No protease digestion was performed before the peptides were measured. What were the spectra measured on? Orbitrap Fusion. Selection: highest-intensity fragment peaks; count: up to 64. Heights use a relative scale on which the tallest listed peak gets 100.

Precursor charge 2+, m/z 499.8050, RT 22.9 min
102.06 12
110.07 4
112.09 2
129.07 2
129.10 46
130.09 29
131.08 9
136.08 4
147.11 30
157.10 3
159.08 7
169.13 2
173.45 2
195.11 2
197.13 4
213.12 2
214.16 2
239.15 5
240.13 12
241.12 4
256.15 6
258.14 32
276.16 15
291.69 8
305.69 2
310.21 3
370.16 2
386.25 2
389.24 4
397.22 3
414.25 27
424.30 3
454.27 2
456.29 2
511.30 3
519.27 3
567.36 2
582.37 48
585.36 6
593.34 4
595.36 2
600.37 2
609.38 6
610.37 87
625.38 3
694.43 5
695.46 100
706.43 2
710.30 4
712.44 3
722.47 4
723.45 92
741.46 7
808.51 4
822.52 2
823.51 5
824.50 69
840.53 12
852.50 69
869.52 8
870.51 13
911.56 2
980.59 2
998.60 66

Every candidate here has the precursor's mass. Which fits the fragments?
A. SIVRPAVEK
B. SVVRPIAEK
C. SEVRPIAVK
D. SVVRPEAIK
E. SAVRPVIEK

(E)
Count the b and y ions that match: 6 for A, 6 for B, 4 for C, 4 for D and 17 for E.

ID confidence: 99%
Peak assignments: {"y1": 147.11, "y2": 276.16, "y3": 389.24, "y5": 585.36, "y6": 741.46, "y7": 840.53, "y8": 911.56, "y8++": 456.29, "b2": 159.08, "b3": 258.14, "b4": 414.25, "b5": 511.30, "b5++": 256.15, "b6": 610.37, "b6++": 305.69, "b7": 723.45, "b8": 852.50, "y1-H2O": 129.10, "y1-NH3": 130.09, "y5-H2O": 567.36, "y7-H2O": 822.52, "y7-NH3": 823.51, "b3-H2O": 240.13, "b4-NH3": 397.22, "b6-NH3": 593.34, "b7-NH3": 706.43, "a2": 131.08, "a4": 386.25, "a6": 582.37, "a7": 695.46, "a8": 824.50, "prec": 998.60, "int PV-CO": 169.13, "int PV": 197.13, "int PVI": 310.21, "imm E": 102.06, "imm R-NH3": 112.09}